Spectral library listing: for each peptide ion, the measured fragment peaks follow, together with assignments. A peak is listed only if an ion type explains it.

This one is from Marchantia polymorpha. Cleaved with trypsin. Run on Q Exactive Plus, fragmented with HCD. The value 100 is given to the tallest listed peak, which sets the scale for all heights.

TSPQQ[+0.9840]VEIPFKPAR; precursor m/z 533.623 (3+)
101.071 <19.8%> "immonium Q"
120.081 <32.2%> "immonium F"
161.092 <36.6%> "a2"
175.119 <45.2%> "y1"
189.087 <17.4%> "b2"
343.208 <33.6%> "y3"
355.162 <16.1%> "PQQ[+0.9840] internal"
358.217 <49.3%> "y6^2"
414.760 <20.0%> "y7^2"
470.928 <100.0%> "y12^3"
583.270 <22.0%> "PQQ[+0.9840]VE internal"
593.332 <26.8%> "y10^2"
618.372 <19.2%> "y5"
648.855 <16.4%> "y11-NH3^2"
705.893 <17.9%> "y12^2"
715.425 <80.6%> "y6"
Est. probability: 0.85
Close rivals: TSPQ[+0.9840]QVEIPFKPAR (0.10)

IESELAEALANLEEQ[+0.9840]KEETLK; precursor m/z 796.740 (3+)
129.102 <12.7%> "y1-H2O"
147.112 <17.7%> "y1"
201.086 <12.3%> "AE internal"
215.138 <100.0%> "a2"
217.081 <28.0%> "ES internal"
243.133 <93.8%> "b2"
272.122 <16.2%> "AEA internal"
312.153 <11.7%> "b3-H2O"
314.168 <13.7%> "ELA internal"
330.164 <34.4%> "b3"
441.196 <16.7%> "b4-H2O"
459.205 <17.7%> "b4"
716.856 <22.8%> "y12^2"
773.400 <20.6%> "y13^2"
808.918 <27.5%> "y14^2"
873.440 <40.7%> "y15^2"
908.957 <66.9%> "y16^2"
965.501 <31.0%> "y17^2"
1005.506 <13.3%> "y8"
1073.538 <62.6%> "y19^2"
1134.546 <23.6%> "y9"
1138.056 <15.9%> "y20^2"
1247.630 <12.6%> "y10"
1361.672 <24.4%> "y11"
1432.709 <28.3%> "y12"
1545.785 <11.6%> "y13"
Est. probability: 0.90